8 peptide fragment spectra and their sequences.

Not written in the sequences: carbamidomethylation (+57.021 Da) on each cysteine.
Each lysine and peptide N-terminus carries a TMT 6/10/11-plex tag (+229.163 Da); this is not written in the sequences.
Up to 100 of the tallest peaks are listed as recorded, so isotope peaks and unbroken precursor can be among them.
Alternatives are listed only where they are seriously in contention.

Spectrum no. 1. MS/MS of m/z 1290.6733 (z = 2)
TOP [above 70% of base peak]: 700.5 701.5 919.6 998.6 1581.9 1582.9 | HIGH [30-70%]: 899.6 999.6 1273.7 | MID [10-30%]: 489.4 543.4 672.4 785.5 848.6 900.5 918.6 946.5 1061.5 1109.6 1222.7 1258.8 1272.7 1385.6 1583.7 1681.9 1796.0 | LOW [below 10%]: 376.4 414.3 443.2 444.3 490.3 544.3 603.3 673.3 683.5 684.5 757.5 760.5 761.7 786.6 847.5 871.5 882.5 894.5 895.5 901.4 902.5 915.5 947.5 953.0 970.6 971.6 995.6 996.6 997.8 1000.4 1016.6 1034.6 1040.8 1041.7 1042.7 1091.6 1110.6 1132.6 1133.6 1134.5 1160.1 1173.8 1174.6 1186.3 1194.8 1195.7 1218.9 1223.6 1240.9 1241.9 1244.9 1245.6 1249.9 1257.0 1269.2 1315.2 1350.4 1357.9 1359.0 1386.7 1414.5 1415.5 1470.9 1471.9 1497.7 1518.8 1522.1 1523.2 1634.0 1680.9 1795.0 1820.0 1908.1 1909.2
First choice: LAEELNVPVYLYGEAAQMPSR with an M+1 precursor
Match probability: 99%
Modified residues: only the fixed ones
Molecular formula: C113[13C]4H184N27[15N]O35S
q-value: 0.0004
Precursor neutral mass: 2579.332 Da (M+1 peak)
Annotation: 414.3 [b2] | 490.3 [y4] | 543.4 [b3] | 544.3 [b3 M+1] | 672.4 [b4] | 673.3 [b4 M+1] | 757.5 [a5] | 760.5 [y7] | 761.7 [y7 M+1] | 785.5 [b5] | 786.6 [b5 M+1] | 882.5 [b6-NH3] | 899.6 [b6] | 900.5 [b6 M+1] | 946.5 [y9] | 947.5 [y9 M+1] | 970.6 [a7] | 998.6 [b7] | 999.6 [b7 M+1] | 1109.6 [y10] | 1110.6 [y10 M+1] | 1194.8 [b9] | 1195.7 [b9 M+1] | 1222.7 [y11] | 1223.6 [y11 M+1] | 1357.9 [b10] | 1359.0 [b10 M+1] | 1385.6 [y12] | 1386.7 [y12 M+1] | 1470.9 [b11] | 1471.9 [b11 M+1] | 1581.9 [y14] | 1582.9 [y14 M+1] | 1634.0 [b12] | 1680.9 [y15] | 1795.0 [y16] | 1820.0 [b14] | 1908.1 [y17] | 1909.2 [y17 M+1]

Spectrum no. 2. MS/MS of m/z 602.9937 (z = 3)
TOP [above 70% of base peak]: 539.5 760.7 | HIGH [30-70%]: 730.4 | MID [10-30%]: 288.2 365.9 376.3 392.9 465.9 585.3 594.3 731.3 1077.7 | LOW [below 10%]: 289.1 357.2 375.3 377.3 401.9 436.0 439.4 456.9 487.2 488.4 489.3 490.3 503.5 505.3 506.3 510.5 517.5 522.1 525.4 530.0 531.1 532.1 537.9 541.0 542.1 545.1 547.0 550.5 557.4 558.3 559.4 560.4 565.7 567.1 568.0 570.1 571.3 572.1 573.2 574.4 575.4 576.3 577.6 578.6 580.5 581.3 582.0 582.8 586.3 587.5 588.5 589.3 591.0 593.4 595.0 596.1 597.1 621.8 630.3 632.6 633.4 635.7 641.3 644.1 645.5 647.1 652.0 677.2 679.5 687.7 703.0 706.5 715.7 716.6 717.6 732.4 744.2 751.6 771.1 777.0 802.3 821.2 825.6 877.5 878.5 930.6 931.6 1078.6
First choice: LSTVTAQFPGACGLR
Match probability: 99%
Modified residues: only the fixed ones
Molecular formula: C76[13C]4H132N21[15N]O23S
Error: -3.8 ppm
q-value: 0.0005
Precursor neutral mass: 1805.959 Da
Annotation: 288.2 [y2] | 365.9 [y7++] | 439.4 [y8++] | 465.9 [b7++] | 505.3 [y4] | 539.5 [b8++] | 633.4 [y6] | 730.4 [y7] | 760.7 [b13++] | 877.5 [y8] | 878.5 [y8 M+1] | 930.6 [b7] | 931.6 [b7 M+1] | 1077.7 [b8] | 1078.6 [b8 M+1]

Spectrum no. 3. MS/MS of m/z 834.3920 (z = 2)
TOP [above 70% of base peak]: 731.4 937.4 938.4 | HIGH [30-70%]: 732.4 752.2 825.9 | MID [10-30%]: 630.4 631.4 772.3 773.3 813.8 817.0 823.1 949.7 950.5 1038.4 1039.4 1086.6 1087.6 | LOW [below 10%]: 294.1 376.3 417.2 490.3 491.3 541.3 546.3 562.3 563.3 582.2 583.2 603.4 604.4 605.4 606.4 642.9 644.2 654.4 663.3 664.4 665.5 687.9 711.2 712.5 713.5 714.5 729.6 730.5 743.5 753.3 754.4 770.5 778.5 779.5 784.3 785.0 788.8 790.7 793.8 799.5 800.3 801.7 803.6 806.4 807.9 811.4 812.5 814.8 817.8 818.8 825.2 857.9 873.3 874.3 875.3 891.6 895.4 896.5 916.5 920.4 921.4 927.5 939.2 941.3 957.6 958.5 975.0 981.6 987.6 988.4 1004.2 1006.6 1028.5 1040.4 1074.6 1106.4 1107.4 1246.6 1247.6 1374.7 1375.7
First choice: ADTLTPEECQQF
Match probability: 99%
Modified residues: only the fixed ones
Molecular formula: C68[13C]4H111N16[15N]O26S
Error: -1.0 ppm
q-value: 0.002
Precursor neutral mass: 1666.769 Da
Annotation: 294.1 [y2] | 582.2 [y4] | 630.4 [b4] | 711.2 [y5] | 731.4 [b5] | 937.4 [y7] | 957.6 [b7] | 1038.4 [y8] | 1086.6 [b8] | 1246.6 [b9] | 1374.7 [b10]

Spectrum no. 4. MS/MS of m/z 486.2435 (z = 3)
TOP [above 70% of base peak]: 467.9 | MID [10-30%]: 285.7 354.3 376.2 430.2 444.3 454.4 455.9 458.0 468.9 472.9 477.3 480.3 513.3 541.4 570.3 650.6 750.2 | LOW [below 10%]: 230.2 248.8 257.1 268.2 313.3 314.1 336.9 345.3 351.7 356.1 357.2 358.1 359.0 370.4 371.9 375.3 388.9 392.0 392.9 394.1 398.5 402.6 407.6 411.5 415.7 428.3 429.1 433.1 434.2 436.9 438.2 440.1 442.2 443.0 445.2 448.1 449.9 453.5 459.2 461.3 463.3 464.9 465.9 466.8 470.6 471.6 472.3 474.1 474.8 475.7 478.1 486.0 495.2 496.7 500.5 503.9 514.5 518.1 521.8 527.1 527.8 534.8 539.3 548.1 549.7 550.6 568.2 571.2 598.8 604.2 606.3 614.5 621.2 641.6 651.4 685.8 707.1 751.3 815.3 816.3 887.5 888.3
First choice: CACEHGHK
Match probability: 98%
Modified residues: only the fixed ones
Molecular formula: C54[13C]8H99N17[15N]2O17S2
Error: -2.1 ppm
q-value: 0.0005
Precursor neutral mass: 1455.709 Da
Annotation: 285.7 [y3++] | 354.3 [y4++] | 376.2 [y1] | 444.3 [b5++] | 461.3 [b2] | 472.9 [b6++] | 480.3 [p-H2O+++] | 513.3 [y2] | 541.4 [b7++] | 570.3 [y3] | 571.2 [y3 M+1] | 621.2 [b3] | 750.2 [b4] | 751.3 [b4 M+1]

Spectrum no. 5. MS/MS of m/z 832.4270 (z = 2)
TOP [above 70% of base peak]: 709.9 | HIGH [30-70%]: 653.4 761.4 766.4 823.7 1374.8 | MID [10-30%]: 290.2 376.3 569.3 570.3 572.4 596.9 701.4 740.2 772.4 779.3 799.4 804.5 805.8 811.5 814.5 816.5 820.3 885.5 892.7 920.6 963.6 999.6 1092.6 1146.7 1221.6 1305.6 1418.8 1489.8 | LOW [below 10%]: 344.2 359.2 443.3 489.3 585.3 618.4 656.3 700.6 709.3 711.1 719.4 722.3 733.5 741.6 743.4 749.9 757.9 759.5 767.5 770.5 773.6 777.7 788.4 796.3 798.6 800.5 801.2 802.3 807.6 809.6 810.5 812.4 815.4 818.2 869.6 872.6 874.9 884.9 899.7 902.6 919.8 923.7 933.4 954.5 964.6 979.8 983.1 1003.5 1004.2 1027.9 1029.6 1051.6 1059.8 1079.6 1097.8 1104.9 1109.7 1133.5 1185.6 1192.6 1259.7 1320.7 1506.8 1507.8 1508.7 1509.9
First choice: NVEEAINFIN(deam)DR
Match probability: 99%
Modified residues: deamidation on N10
Molecular formula: C69[13C]4H115N18[15N]O25
Error: -1.3 ppm
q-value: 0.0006
Precursor neutral mass: 1662.839 Da
Annotation: 290.2 [y2] | 344.2 [b1] | 443.3 [b2] | 572.4 [b3] | 701.4 [b4] | 761.4 [y6-H2O] | 772.4 [b5] | 773.6 [b5 M+1] | 779.3 [y6] | 823.7 [p-H2O++] | 885.5 [b6] | 963.6 [y8] | 964.6 [y8 M+1] | 999.6 [b7] | 1092.6 [y9] | 1146.7 [b8] | 1221.6 [y10] | 1259.7 [b9] | 1320.7 [y11] | 1374.8 [b10] | 1489.8 [b11]

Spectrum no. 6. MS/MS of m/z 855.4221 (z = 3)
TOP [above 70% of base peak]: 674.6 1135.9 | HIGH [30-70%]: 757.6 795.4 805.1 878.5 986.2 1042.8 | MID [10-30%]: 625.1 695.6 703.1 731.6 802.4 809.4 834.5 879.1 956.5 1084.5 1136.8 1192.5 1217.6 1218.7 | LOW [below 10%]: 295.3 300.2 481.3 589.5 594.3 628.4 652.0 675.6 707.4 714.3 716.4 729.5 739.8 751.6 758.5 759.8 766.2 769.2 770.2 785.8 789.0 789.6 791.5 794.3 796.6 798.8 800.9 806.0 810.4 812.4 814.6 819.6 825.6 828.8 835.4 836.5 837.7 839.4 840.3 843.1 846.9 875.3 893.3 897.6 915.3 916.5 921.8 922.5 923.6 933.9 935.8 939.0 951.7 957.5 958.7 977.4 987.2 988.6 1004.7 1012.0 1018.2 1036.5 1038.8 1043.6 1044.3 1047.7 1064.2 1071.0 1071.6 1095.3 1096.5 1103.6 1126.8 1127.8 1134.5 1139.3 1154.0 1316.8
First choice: YRQENQEAVGGFFSQIGELY
Match probability: 99%
Modified residues: only the fixed ones
Molecular formula: C113[13C]4H171N28[15N]O36
Error: -3.9 ppm
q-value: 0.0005
Precursor neutral mass: 2563.244 Da
Annotation: 295.3 [y2] | 481.3 [y4] | 589.5 [b7++] | 594.3 [y5] | 625.1 [b8++] | 674.6 [b9++] | 703.1 [b10++] | 731.6 [b11++] | 805.1 [b12++] | 809.4 [y7] | 810.4 [y7 M+1] | 878.5 [b13++] | 956.5 [y8] | 957.5 [y8 M+1] | 986.2 [b15++] | 1042.8 [b16++] | 1103.6 [y9] | 1135.9 [b18++] | 1192.5 [b19++] | 1217.6 [y11] | 1218.7 [y11 M+1] | 1316.8 [y12]

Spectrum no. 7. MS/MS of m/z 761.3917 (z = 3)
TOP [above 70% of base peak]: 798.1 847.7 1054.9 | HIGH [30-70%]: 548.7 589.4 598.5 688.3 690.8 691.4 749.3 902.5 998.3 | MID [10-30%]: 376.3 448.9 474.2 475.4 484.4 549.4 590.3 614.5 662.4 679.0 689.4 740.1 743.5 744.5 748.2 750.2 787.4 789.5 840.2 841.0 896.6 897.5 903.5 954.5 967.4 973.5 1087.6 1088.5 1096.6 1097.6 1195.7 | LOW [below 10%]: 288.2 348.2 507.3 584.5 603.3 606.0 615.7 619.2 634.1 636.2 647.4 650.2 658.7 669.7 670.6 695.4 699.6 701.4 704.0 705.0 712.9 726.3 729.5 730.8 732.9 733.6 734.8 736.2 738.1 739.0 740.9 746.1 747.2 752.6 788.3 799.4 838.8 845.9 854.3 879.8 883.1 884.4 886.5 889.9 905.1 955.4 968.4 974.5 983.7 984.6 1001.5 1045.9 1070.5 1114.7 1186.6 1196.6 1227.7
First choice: DASFVFAEVNADVVDWIR
Match probability: 99%
Modified residues: only the fixed ones
Molecular formula: C102[13C]4H157N24[15N]O31
Error: -2.2 ppm
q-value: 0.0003
Precursor neutral mass: 2281.153 Da
Annotation: 288.2 [y2] | 448.9 [b6++] | 474.2 [y3] | 589.4 [y4] | 590.3 [y4 M+1] | 598.5 [b9++] | 688.3 [y5] | 689.4 [y5 M+1] | 690.8 [b11++] | 749.3 [b5] | 750.2 [b5 M+1] | 787.4 [y6] | 788.3 [y6 M+1] | 798.1 [b13++] | 847.7 [b14++] | 896.6 [b6] | 897.5 [b6 M+1] | 902.5 [y7] | 903.5 [y7 M+1] | 905.1 [b15++] | 967.4 [b7] | 968.4 [b7 M+1] | 973.5 [y8] | 974.5 [y8 M+1] | 998.3 [b16++] | 1054.9 [b17++] | 1070.5 [y9-NH3] | 1087.6 [y9] | 1088.5 [y9 M+1] | 1096.6 [b8] | 1097.6 [b8 M+1] | 1186.6 [y10] | 1195.7 [b9] | 1196.6 [b9 M+1]

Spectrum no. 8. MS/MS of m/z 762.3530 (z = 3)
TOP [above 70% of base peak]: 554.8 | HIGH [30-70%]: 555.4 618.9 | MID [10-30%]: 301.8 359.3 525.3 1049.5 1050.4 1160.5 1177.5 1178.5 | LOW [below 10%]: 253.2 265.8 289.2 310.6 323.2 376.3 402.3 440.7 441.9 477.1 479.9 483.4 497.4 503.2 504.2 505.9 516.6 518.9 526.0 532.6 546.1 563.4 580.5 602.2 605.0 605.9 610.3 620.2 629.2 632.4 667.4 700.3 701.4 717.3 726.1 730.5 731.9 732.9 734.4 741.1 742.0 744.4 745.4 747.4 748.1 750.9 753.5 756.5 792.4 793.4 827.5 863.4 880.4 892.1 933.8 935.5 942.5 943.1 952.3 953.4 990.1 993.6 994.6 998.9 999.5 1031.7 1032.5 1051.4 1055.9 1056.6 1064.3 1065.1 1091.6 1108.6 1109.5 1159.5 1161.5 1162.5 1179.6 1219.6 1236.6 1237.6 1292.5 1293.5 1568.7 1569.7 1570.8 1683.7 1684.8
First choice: RTDDYLDQPCCETINR
Match probability: 99%
Modified residues: only the fixed ones
Molecular formula: C90[13C]4H150N27[15N]O34S2
Error: -1.9 ppm
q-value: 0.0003
Precursor neutral mass: 2284.037 Da
Annotation: 301.8 [b3++] | 359.3 [b4++] | 440.7 [b5++] | 497.4 [b6++] | 503.2 [y4] | 504.2 [y4 M+1] | 525.3 [y8++] | 554.8 [b7++] | 618.9 [b8++] | 632.4 [y5] | 717.3 [b4] | 747.4 [b10++] | 756.5 [p-H2O+++] | 792.4 [y6] | 793.4 [y6 M+1] | 892.1 [b12++] | 942.5 [b13++] | 952.3 [y7] | 953.4 [y7 M+1] | 993.6 [b6] | 994.6 [b6 M+1] | 1049.5 [y8] | 1050.4 [y8 M+1] | 1055.9 [b15++] | 1108.6 [b7] | 1109.5 [b7 M+1] | 1159.5 [y9-H2O] | 1160.5 [y9-NH3] | 1161.5 [y9-NH3 M+1] | 1177.5 [y9] | 1178.5 [y9 M+1] | 1236.6 [b8] | 1237.6 [b8 M+1] | 1568.7 [y12] | 1569.7 [y12 M+1]

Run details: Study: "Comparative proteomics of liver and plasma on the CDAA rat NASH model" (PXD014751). Derived from Rattus norvegicus. Peptides were generated by digestion with trypsin. Instrument and fragmentation method: Orbitrap Fusion Lumos, CID. Fragment m/z values are accurate only to about 0.5.